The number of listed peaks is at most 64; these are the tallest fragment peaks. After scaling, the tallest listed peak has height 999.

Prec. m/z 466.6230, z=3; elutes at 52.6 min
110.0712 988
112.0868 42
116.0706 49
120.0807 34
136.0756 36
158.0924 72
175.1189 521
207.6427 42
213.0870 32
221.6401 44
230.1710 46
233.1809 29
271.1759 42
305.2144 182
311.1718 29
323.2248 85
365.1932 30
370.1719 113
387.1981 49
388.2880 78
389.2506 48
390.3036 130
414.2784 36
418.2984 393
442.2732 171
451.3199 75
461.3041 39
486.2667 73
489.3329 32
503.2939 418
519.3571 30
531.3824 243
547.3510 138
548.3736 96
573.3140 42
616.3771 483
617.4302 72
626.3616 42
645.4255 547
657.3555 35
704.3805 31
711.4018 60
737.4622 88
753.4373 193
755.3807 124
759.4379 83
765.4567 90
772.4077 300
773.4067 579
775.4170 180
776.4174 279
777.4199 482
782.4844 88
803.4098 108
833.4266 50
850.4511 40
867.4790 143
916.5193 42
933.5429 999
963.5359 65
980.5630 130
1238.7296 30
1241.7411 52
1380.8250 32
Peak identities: 175.1189 [y1], 389.2506 [y3], 503.2939 [y4], 616.3771 [y5], 753.4373 [y6], 867.4790 [y7], 980.5630 [y8], 418.2984 [b1], 531.3824 [b2], 645.4255 [b3], 782.4844 [b4], 158.0924 [y1-NH3], 271.1759 [y2-NH3], 486.2667 [y4-NH3], 850.4511 [y7-NH3], 963.5359 [y8-NH3], 765.4567 [b4-NH3], 390.3036 [a1], 617.4302 [a3], 365.1932 [int LNH], 110.0712 [Imm-H], 112.0868 [Imm-R-NH3], 305.2144 [cleaved tag]
Candidate sequences:
  [TMTpro]-ILNHLNTLR (99%)
Modified residues: a TMTpro tag on the N-terminus
Molecular formula: C56[13C]7H109N17[15N]2O16
Error: -0.3 ppm
Cleavages seen: 7 of 8
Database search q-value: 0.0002
Precursor neutral mass: 1396.847 Da
Stretches of unproven order: T7-L8

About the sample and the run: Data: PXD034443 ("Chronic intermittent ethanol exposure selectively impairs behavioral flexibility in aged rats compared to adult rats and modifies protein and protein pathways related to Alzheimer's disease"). The sample comes from Rattus norvegicus. Sample details: material: hippocampus; time: aged (70 weeks old at start); tmt mix: ethanol gavage and water gavage rats; fraction: 20. The protease used was trypsin. The instrument was Q Exactive HF.